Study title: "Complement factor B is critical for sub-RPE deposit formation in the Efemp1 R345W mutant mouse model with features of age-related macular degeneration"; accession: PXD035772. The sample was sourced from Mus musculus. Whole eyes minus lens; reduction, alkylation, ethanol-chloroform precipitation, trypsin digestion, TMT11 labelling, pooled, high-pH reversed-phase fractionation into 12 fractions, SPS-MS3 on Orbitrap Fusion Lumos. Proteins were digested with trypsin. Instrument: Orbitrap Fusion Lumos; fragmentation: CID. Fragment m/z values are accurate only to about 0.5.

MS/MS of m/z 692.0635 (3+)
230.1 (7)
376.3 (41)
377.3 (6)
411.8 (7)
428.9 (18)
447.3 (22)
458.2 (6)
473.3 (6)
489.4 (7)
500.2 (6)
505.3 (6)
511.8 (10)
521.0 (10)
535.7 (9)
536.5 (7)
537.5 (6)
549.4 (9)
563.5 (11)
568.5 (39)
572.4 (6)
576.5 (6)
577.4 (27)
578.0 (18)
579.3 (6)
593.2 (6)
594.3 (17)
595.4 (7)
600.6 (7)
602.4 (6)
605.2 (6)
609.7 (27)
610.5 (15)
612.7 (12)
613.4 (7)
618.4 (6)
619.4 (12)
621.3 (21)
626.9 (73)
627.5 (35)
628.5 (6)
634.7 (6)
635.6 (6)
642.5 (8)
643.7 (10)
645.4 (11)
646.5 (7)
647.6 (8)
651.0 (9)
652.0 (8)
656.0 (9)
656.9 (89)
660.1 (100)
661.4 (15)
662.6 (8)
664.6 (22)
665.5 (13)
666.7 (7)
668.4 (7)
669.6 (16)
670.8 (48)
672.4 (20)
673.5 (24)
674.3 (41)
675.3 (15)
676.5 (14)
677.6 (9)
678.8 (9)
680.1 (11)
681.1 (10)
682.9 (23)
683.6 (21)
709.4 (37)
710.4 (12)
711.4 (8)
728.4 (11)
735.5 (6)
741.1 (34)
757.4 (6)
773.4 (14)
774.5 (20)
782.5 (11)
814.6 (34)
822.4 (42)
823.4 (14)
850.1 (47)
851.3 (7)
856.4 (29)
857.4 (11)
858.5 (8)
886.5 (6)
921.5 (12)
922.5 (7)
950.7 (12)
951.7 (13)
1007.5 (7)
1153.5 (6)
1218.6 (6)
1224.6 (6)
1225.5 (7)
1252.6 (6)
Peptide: [+229.1629]-THLFQPSLVLDM[+15.9949]AK[+229.1629]
Probability: 0.99
Modifications: a TMT 6/10/11-plex tag on the N-terminus, oxidation on M12 and a TMT 6/10/11-plex tag on K14; Calculated monoisotopic mass: 2073.1698 Da; Precursor error: -0.6 ppm; Matched intensity: 41%; Bond coverage: 9 of 13; Protein: Retinol-binding protein 3 (Rbp3, P49194); Residues: 20-33; Organism: Mus musculus; Residues the ladder does not order: T1-F4, P6-S7
Ions assigned: y1 at 376.3, y1 M+1 at 377.3, y5++ at 411.8, b5++ at 428.9, y2 at 447.3, b7-H2O++ at 511.8, b7++ at 521.0, b8-H2O++ at 568.5, b8++ or y3-NH3 at 577.4, y3 at 594.3, y3 M+1 at 595.4, b9++ at 626.9, y10++ at 674.3, b10++ at 683.6, y4 at 709.4, y4 M+1 at 710.4, b4 at 728.4, b11++ at 741.1, b12++ at 814.6, y5 at 822.4, y5 M+1 at 823.4, b13++ at 850.1, b5 at 856.4, b5 M+1 at 857.4, y6 at 921.5, y6 M+1 at 922.5, b8 at 1153.5, y9 at 1218.6, b9 at 1252.6